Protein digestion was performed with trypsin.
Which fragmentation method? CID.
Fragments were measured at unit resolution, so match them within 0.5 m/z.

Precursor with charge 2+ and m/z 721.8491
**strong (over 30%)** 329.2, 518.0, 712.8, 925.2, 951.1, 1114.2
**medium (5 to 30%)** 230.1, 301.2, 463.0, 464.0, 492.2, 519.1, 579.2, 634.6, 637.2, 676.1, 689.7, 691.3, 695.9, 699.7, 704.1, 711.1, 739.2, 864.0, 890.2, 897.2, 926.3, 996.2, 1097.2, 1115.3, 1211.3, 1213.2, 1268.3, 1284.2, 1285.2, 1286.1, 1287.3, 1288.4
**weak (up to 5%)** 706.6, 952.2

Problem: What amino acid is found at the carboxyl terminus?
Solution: Arginine, i.e. R.

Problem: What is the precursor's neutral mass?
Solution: 1441.684 Da [(m/z − 1.00728) × 2].

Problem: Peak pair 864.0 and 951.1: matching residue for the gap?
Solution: With a residue mass of 87.0, serine (S) matches the gap of 87.1.

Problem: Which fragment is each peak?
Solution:
a1	301.2
b1	329.2
b2	492.2
y5	518.0
y5+i	519.1
b3	579.2
y7	704.1
a4	711.1
precursor-H2O^2	712.8
b4	739.2
y8	864.0
a6	897.2
b6	925.2
b6+i	926.3
y9	951.1
y9+i	952.2
b7	996.2
b8	1097.2
y10	1114.2
y10+i	1115.3
b9	1211.3
b10	1268.3

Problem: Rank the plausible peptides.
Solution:
  (tmt)-VYSC(cam)GEATNGR, probability 0.99

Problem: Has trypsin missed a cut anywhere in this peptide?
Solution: None were missed.

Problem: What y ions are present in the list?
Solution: y5, y7, y8, y9 and y10.